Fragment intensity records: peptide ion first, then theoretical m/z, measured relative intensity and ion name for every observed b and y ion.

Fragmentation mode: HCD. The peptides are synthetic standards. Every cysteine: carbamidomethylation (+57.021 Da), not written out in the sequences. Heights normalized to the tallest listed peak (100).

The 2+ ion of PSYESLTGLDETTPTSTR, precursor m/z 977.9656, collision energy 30
[
175.119/9 (y1)
185.092/33 (b2)
276.167/6 (y2)
348.155/25 (b3)
363.199/8 (y3)
464.246/5 (y4)
477.198/52 (b4)
561.299/72 (y5)
564.230/23 (b5)
662.347/22 (y6)
677.314/10 (b6)
763.394/22 (y7)
778.362/14 (b7)
892.437/38 (y8)
1007.464/57 (y9)
1120.548/18 (y10)
1177.570/86 (y11)
1278.617/100 (y12)
1391.701/24 (y13)
1478.733/39 (y14)
1607.776/10 (y15)
]

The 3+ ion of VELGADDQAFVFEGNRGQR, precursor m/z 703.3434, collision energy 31
[
175.119/6 (y1)
229.118/53 (b2)
342.202/3 (b3)
344.186/2 (y6++)
360.199/2 (y3)
399.224/2 (b4)
482.241/2 (y8++)
531.776/4 (y9++)
585.288/1 (b6)
605.310/9 (y10++)
640.828/11 (y11++)
687.365/4 (y6)
704.858/27 (y12++)
762.371/25 (y13++)
816.407/1 (y7)
819.885/30 (y14++)
855.403/20 (y15++)
874.916/2 (b16++)
883.914/100 (y16++)
940.456/71 (y17++)
963.476/1 (y8)
1004.977/10 (y18++)
]

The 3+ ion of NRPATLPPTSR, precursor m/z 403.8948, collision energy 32
[
175.119/11 (y1)
230.629/14 (y4++)
262.151/3 (y2)
270.648/1 (b5++)
271.151/13 (b2)
279.156/57 (y5++)
363.199/11 (y3)
439.241/6 (b4)
460.251/100 (y4)
540.289/60 (b5)
557.304/76 (y5)
653.373/38 (b6)
670.388/2 (y6)
]